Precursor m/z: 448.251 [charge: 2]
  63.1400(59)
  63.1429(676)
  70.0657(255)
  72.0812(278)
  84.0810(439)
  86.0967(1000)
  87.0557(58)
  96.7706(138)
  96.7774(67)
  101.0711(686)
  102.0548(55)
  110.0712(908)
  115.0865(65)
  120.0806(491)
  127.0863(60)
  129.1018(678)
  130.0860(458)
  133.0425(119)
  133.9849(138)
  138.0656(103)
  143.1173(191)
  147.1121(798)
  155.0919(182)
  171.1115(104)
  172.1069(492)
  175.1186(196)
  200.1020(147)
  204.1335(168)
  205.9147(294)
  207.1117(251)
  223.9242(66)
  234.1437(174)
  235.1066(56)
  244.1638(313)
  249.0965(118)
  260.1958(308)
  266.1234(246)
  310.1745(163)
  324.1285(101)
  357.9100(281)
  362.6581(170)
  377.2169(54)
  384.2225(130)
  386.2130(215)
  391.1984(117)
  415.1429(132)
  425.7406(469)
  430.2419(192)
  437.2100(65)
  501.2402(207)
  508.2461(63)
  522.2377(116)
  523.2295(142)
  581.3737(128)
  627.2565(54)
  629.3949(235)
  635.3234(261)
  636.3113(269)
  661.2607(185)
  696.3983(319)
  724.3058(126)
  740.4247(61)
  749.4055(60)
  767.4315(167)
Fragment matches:
- 147.1121: y1
- 260.1958: y2
- 581.3737: y5
- 696.3983: y6
- 767.4315: y7
- 384.2225: y7^2
- 200.1020: b2
- 523.2295: b5
- 636.3113: b6
- 129.1018: y1-H2O
- 130.0860: y1-NH3
- 101.0711: a1
- 172.1069: a2
- 324.1285: int(ADH)
- 437.2100: int(DHAL)
- 84.0810: imm K-NH3
- 86.0967: imm L/I
- 110.0712: imm H
Putative peptide: [+57.0215]-AADHALLK
Confidence in the match: 0.85
PTMs: carbamidomethylation on the N-terminus
Formula: C39H66N12O12
Bonds covered: 6 of 7
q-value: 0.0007
Observed mass: 894.487 Da

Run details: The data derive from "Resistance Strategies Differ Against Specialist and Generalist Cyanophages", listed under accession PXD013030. Experimental condition: organism: Synechococcus; treatment: cyanophage infection. The protease here was trypsin. Mass spectrometer: Q Exactive. Fragmentation method: HCD.